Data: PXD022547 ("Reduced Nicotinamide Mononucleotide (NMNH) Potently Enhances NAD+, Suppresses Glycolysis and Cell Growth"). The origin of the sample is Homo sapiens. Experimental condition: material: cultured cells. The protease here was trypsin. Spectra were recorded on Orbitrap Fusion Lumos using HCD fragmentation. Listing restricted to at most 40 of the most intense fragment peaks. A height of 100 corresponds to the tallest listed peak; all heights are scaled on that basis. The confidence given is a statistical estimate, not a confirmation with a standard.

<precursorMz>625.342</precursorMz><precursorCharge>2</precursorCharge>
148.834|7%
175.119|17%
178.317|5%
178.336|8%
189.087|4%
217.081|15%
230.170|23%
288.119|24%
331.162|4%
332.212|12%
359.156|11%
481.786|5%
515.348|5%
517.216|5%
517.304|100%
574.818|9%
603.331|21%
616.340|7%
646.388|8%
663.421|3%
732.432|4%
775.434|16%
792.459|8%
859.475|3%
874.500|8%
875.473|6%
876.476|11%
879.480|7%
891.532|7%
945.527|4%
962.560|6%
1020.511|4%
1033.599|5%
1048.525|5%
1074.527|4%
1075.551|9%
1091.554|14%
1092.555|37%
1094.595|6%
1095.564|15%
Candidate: TDAAVEMK[TMT6plex]R [confident]
Modifications: a TMT 6/10/11-plex tag on K8
Theoretical neutral mass: 1248.6699 Da
Bond coverage: 7 of 8
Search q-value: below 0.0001
Source protein: Drebrin (DBN1, Q16643)
Protein positions: 166-174
Protein's organism: Homo sapiens
Neutral mass: 1248.669 Da
Explained peaks:
148.834|7% ?
175.119|17% y1+
178.317|5% ?
178.336|8% ?
189.087|4% a2+
217.081|15% b2+
230.170|23% cleaved tag
288.119|24% b3+
331.162|4% a4+
332.212|12% ?
359.156|11% b4+
481.786|5% y6++
515.348|5% y2-NH3+
517.216|5% ?
517.304|100% y7++
574.818|9% y8++
603.331|21% ?
616.340|7% precursor-H2O++
646.388|8% y3-NH3+
663.421|3% y3+
732.432|4% ?
775.434|16% y4-NH3+
792.459|8% y4+
859.475|3% ?
874.500|8% y5-NH3+
875.473|6% ?
876.476|11% ?
879.480|7% ?
891.532|7% y5+
945.527|4% ?
962.560|6% y6+
1020.511|4% ?
1033.599|5% y7+
1048.525|5% ?
1074.527|4% ?
1075.551|9% ?
1091.554|14% ?
1092.555|37% ?
1094.595|6% ?
1095.564|15% ?